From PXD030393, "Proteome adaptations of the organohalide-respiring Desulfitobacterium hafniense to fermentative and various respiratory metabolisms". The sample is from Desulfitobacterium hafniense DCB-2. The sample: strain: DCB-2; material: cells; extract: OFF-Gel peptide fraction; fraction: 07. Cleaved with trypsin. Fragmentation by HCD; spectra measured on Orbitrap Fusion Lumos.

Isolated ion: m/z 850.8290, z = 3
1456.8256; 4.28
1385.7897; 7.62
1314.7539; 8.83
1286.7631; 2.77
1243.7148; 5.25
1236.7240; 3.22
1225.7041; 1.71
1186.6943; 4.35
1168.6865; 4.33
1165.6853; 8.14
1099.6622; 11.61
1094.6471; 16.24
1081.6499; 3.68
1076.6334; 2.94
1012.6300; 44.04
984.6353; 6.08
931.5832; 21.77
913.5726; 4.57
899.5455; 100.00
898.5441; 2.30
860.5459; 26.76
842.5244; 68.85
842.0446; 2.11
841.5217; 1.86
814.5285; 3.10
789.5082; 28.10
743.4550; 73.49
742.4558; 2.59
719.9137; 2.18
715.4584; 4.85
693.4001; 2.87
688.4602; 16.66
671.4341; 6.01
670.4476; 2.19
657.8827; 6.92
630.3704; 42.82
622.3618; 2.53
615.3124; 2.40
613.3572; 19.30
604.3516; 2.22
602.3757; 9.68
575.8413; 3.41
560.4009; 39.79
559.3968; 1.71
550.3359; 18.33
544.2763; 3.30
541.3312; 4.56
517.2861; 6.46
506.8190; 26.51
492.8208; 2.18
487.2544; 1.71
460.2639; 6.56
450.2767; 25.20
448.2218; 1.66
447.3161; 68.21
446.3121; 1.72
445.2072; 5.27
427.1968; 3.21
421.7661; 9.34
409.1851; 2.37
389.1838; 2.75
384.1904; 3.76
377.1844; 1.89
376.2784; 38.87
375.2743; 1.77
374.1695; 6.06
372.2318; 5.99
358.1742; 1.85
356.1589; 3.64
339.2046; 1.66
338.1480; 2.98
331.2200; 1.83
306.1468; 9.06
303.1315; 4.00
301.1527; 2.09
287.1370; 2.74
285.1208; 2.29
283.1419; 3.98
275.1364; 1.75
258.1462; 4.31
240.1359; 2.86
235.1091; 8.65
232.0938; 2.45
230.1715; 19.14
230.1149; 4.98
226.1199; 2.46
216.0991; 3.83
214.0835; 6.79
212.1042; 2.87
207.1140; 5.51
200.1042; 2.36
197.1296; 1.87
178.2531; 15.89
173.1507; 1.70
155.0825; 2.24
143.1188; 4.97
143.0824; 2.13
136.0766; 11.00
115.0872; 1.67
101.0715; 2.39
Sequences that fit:
1. (tmt)-TEGLLVGISSGAAAYAATQIAK(tmt) (0.99)
Elemental formula: C108[13C]8H194N26[15N]2O35
Precursor error: +7.1 ppm
Source protein: cysteine synthase (Dhaf_1149, B8G0Z3)
Precursor neutral mass: 2549.465 Da
Stretches of unproven order: none
Interpreted peaks:
imm Q: 101.0715
AA-CO internal: 115.0872
imm Y: 136.0766
AA internal: 143.0824
GAA internal: 200.1042
AY-CO internal: 207.1140
TQ-H2O internal: 212.1042
SSG-H2O internal: 214.0835
SGA internal: 216.0991
TQ internal: 230.1149
whole tag: 230.1715
SSG internal: 232.0938
AY internal: 235.1091
GIS-H2O internal: 240.1359
GIS internal: 258.1462
ATQ-H2O internal: 283.1419
SGAA internal: 287.1370
ATQ internal: 301.1527
SSGA internal: 303.1315
AAY internal: 306.1468
b1: 331.2200
y1: 376.2784
AAAY internal: 377.1844
y2: 447.3161
b2: 460.2639
b3: 517.2861
y3: 560.4009
a4: 602.3757
b4: 630.3704
y4-H2O: 670.4476
y4-NH3: 671.4341
y4: 688.4602
a5: 715.4584
b5: 743.4550
y5: 789.5082
a6: 814.5285
b6: 842.5244
y6: 860.5459
b7: 899.5455
y7-H2O: 913.5726
y7: 931.5832
a8: 984.6353
b8: 1012.6300
y8-H2O: 1076.6334
b9-H2O: 1081.6499
y8: 1094.6471
b9: 1099.6622
y9: 1165.6853
b10-H2O: 1168.6865
b10: 1186.6943
b11-H2O: 1225.7041
y10: 1236.7240
b11: 1243.7148
a12: 1286.7631
b12: 1314.7539
b13: 1385.7897
b14: 1456.8256